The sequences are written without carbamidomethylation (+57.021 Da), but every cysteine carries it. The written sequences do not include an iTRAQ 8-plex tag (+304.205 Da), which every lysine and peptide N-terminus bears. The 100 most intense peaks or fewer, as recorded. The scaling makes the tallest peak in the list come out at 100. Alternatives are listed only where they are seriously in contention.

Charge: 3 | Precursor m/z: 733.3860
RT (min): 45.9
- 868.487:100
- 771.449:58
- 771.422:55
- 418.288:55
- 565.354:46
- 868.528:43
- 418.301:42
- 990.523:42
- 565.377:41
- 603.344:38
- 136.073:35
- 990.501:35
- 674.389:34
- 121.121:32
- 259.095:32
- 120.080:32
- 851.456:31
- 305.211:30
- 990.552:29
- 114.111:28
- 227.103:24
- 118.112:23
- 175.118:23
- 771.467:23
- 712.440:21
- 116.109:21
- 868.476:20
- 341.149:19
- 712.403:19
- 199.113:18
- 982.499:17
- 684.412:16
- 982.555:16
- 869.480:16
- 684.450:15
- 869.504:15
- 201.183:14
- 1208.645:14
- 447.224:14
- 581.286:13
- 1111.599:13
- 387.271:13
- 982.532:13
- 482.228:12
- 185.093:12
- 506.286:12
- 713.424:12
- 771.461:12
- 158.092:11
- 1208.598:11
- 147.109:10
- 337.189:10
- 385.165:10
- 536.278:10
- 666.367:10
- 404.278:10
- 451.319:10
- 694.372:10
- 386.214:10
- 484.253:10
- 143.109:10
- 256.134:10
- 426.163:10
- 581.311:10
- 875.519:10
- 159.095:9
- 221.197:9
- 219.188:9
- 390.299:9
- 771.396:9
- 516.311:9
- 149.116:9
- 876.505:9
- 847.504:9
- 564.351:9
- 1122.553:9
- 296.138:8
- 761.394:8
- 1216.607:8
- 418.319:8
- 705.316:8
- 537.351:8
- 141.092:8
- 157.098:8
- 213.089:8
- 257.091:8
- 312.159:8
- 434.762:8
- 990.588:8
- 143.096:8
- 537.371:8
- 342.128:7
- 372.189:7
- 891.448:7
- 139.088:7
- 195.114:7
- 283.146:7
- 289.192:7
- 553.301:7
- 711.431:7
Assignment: IFFYDPENPPASEVIR
Certainty: very strong
Molecular formula: C96[13C]7H152N23[15N]O29; Monoisotopic mass: 2197.1362 Da; Precursor mass error: -0.0 ppm; Matched intensity: 42%; From protein: Paraoxonase (PON1, A0ABI7WBS0); Protein positions: 291-306; Taxon: Felis catus; Observed mass: 2197.136 Da; Order not fixed by the main ion series: Y4-D5, P6-E7, V14-I15
Assignments: 868.487 -> y8, 771.449 -> y7, 565.354 -> b2, 418.301 -> b1, 990.523 -> b5, 603.344 -> y5, 136.073 -> Imm-Y, 674.389 -> y6, 121.121 -> tag reporter, 851.456 -> y8-NH3, 305.211 -> tag ion, 114.111 -> tag reporter, 118.112 -> tag reporter, 175.118 -> y1, 712.440 -> b3, 116.109 -> tag reporter, 684.450 -> a3, 1208.645 -> y11, 387.271 -> y3, 982.532 -> y9, 482.228 -> internal PPASE, 158.092 -> y1-NH3, 386.214 -> y7(2+), 426.163 -> internal FYD, 390.299 -> a1, 516.311 -> y4, 1216.607 -> b7, 537.371 -> a2, 342.128 -> internal DPE

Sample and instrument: The specimen is from Felis catus. Experimental condition: time: 7 days post-infection. Digestion of the proteins employed trypsin. Spectrometer: TripleTOF 5600.